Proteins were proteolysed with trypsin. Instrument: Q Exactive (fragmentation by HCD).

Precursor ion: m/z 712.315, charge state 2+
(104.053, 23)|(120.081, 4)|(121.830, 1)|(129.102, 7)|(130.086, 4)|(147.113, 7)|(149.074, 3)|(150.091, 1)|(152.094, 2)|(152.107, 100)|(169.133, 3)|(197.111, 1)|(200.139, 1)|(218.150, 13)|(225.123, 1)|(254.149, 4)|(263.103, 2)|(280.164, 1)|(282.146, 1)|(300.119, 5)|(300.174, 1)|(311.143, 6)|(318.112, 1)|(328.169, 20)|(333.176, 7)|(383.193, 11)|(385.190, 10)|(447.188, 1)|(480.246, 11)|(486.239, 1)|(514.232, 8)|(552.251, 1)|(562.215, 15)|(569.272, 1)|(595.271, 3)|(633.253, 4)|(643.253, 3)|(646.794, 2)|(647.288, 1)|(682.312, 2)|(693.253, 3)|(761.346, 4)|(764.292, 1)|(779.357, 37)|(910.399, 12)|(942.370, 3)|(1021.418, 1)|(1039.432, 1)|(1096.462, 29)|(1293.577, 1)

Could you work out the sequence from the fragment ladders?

For the precursor at m/z 712.315 in charge state 2+, the neutral mass is 1422.615 Da.

Starting from water plus a proton (19.018), the y series reads from the C-terminus:
y1 147.113: +128.095 = K
y2 218.150: +71.037 = A
y3 333.176: +115.026 = D
y4 480.246: +147.070 = F
y5 595.271: +115.025 = D
y7 779.357: +184.086 = possibly P + S (order not shown)
y8 910.399: +131.042 = M
y9 1039.432: +129.033 = E
y10 1096.462: +57.030 = G
Intact peptide (MH+) less the final y ion: 327.16 = a stretch of undetermined residues

Stepping through the b ions from the N-terminus, beginning from a proton (1.007):
b? 328.169: +327.162 = a stretch of undetermined residues
b? 385.190: +57.021 = G
b? 514.232: +129.042 = E

That gives [327.162 Da]GEM[184.086 Da]DFDAK; these steps do not settle the rest.

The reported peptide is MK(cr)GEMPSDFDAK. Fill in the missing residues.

The gap of 327.162 is MK(cr), calculated 327.162.
The gap of 184.086 is PS, calculated 184.085.
Whole peptide: calculated 1422.616 Da, measured 1422.615.

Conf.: confident
Fragment assignments:
mz,ion
147.11,y1
218.15,y2
333.18,y3
480.25,y4
595.27,y5
779.36,y7
910.40,y8
1039.43,y9
1096.46,y10
646.79,y11++
328.17,b2
385.19,b3
514.23,b4
129.10,y1-H2O
130.09,y1-NH3
200.14,y2-H2O
761.35,y7-H2O
447.19,y8-NH3++
311.14,b2-NH3
300.17,a2
486.24,a4
254.15,internal-K(cr)G
263.10,internal-DF
300.12,internal-PSD
318.11,internal-GEM
383.19,internal-K(cr)GE
562.22,internal-PSDFD
633.25,internal-PSDFDA
104.05,imm(M)
120.08,imm(F)